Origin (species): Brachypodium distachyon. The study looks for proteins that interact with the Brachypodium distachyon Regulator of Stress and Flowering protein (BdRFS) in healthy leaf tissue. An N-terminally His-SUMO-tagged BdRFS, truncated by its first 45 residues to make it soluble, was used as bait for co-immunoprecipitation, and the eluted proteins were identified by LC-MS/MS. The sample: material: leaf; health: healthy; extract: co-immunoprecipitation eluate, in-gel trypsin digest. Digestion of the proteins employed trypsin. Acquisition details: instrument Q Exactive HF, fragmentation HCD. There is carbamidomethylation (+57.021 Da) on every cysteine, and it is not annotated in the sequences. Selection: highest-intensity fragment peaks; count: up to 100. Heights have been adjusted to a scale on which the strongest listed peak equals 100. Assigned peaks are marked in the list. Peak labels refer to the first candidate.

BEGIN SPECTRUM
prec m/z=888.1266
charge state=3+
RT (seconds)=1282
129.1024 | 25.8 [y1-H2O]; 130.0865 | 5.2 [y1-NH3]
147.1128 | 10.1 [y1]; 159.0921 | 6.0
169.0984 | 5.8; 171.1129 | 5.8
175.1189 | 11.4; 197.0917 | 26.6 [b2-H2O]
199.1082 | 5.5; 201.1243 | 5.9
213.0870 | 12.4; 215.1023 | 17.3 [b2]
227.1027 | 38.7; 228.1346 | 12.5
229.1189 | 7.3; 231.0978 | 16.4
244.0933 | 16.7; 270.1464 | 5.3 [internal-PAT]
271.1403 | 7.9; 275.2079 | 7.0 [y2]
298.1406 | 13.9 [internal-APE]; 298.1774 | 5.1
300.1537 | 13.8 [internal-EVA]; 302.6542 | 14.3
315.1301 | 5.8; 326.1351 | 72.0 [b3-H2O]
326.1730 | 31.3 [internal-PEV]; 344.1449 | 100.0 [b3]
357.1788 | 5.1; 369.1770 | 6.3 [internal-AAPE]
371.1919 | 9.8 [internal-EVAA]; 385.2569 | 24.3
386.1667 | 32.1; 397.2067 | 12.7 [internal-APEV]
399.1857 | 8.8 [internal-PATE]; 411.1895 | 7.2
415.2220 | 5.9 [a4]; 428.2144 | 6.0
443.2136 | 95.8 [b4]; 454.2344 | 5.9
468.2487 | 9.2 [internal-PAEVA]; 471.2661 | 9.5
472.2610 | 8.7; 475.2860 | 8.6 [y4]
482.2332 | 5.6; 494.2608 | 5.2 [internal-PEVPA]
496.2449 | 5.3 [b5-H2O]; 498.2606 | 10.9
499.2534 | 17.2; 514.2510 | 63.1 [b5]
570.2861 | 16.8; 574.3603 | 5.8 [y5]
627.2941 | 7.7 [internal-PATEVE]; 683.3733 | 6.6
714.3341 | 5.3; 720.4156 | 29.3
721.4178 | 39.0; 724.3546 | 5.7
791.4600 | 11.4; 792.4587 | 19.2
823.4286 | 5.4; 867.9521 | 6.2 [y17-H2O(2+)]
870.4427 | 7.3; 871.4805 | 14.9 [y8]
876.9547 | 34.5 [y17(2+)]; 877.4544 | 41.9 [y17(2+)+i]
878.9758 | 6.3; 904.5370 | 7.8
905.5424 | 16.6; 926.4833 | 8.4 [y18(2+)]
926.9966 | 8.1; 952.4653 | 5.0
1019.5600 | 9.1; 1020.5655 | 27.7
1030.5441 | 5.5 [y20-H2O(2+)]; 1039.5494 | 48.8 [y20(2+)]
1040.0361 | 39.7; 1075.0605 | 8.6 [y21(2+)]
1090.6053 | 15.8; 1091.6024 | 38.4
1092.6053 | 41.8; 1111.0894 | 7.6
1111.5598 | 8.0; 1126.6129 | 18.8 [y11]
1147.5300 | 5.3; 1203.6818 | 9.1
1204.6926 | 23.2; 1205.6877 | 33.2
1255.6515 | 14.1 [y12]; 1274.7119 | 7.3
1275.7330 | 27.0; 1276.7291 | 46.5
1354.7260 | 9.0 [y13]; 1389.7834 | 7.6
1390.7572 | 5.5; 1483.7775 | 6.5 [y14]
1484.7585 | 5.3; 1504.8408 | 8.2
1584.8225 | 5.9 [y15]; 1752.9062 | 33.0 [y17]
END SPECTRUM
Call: [Acetyl]-ATEVAAPEVPATEVESPAPAEVAEKK
Assignment confidence: very strong, 99%
Alternatives: none found
Modified residues: acetylation on the N-terminus; Elemental formula: C116H188N28O43; Precursor error: +7.3 ppm; Bonds covered: 17 of 25; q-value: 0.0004; Protein match: H15 domain-containing protein (LOC100829326, I1H312); Species: Brachypodium distachyon; Neutral mass: 2661.358 Da; Residues whose order the peaks leave open: A1-T2, P7-E8, P10-A11, S16-A18, P19-E21, A23-E24